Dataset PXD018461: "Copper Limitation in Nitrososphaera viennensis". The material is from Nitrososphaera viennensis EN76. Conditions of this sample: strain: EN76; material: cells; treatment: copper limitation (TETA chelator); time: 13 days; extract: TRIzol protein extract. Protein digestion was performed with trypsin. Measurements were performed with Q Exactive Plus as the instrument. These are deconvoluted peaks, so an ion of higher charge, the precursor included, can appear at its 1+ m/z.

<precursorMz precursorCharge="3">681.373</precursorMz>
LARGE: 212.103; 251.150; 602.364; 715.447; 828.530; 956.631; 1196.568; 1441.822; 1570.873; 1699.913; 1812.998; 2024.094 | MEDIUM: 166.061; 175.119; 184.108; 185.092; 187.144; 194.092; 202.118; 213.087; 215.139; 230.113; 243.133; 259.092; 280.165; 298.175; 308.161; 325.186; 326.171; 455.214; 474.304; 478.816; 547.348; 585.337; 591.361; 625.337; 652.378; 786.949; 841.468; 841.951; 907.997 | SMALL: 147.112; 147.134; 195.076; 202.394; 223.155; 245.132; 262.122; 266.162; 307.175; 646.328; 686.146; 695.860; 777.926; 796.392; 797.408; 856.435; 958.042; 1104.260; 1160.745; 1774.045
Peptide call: QTIEEFNSHKIIQSLVR, high, 99%
Chemical formula: C90H148N26O28
Matched intensity: 73%
Bond coverage: 11 of 16
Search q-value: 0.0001
From protein: Putative anaerobic ribonucleoside-triphosphate reductase (NVIE_020280, A0A060HM85)
Location: 130-146
Taxon: Nitrososphaera viennensis
Peak annotations: y1 175.119; internal-TI-CO 187.144; a2 202.118; b2-H2O 212.103; b2-NH3 213.087; internal-TI 215.139; b2 230.113; internal-IE 243.133; internal-EE 259.092; internal-HK 266.162; b3-H2O 325.186; b3-NH3 326.171; b4-NH3 455.214; y4 474.304; y8^2 478.816; y9^2 547.348; y5-NH3 585.337; y5 602.364; y6 715.447; y7 828.530; y14-NH3^2 841.951; y8 956.631; b10-H2O 1196.568; y12 1441.822; y13 1570.873; y14 1699.913; y15 1812.998